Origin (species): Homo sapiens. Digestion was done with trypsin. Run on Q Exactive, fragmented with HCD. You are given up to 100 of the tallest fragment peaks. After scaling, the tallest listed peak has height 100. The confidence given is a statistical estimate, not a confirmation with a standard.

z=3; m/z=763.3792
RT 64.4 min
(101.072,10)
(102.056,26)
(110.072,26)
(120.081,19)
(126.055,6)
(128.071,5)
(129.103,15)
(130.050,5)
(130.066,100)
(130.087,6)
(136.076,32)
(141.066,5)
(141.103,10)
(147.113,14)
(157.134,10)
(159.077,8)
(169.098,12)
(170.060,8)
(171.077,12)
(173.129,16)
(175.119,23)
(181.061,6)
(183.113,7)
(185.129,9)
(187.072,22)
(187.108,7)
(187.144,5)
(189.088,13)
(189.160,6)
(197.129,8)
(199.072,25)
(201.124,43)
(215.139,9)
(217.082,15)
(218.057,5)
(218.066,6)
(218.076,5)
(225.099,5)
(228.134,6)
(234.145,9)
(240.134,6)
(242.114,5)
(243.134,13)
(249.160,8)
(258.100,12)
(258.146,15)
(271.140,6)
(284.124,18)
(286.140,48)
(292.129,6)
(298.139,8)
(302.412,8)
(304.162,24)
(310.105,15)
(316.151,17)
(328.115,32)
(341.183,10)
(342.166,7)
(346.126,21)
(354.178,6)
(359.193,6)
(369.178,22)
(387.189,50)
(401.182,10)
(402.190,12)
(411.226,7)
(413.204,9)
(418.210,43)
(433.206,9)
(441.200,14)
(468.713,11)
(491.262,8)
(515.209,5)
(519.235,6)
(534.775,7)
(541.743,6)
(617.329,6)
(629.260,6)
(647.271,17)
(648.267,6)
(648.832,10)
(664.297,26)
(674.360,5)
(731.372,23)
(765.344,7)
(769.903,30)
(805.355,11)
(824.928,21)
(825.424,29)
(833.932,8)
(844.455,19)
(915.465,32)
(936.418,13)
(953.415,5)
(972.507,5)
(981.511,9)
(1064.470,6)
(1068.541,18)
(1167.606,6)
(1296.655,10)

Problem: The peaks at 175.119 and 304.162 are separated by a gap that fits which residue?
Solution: The gap comes to 129.043. The residue that fits is glutamate (E), residue mass 129.043.

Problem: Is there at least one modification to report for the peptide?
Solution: Yes. To be listed: a diglycine remnant of ubiquitin on K7.

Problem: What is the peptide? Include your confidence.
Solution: ESELYQK(gg)EVSHLNALEER, 99%

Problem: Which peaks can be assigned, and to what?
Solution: 101.072 [imm(Q)]; 102.056 [a1+]; 110.072 [imm(H)]; 136.076 [imm(Y)]; 175.119 [y1+]; 189.088 [a2+]; 199.072 [b2-H2O+]; 217.082 [b2+]; 298.139 [internal EVS-H2O]; 304.162 [y2+]; 316.151 [internal EVS]; 328.115 [b3-H2O+]; 346.126 [b3+]; 433.206 [y3+]; 441.200 [b4-H2O+]; 491.262 [y8++]; 534.775 [y9++]; 617.329 [y5+]; 648.832 [y11++]; 731.372 [y6+]; 769.903 [y12++]; 824.928 [y13-H2O++]; 825.424 [y13-NH3++]; 833.932 [y13++]; 844.455 [y7+]; 915.465 [y14++]; 981.511 [y8+]; 1068.541 [y9+]; 1167.606 [y10+]; 1296.655 [y11+]

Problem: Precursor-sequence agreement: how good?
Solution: Theoretical m/z = 763.3766, thus error = +3.4 ppm.

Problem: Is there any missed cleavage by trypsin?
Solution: No missed cleavages.

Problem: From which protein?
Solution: DNA polymerase delta catalytic subunit (POLD1, P28340), residues 1033 to 1050.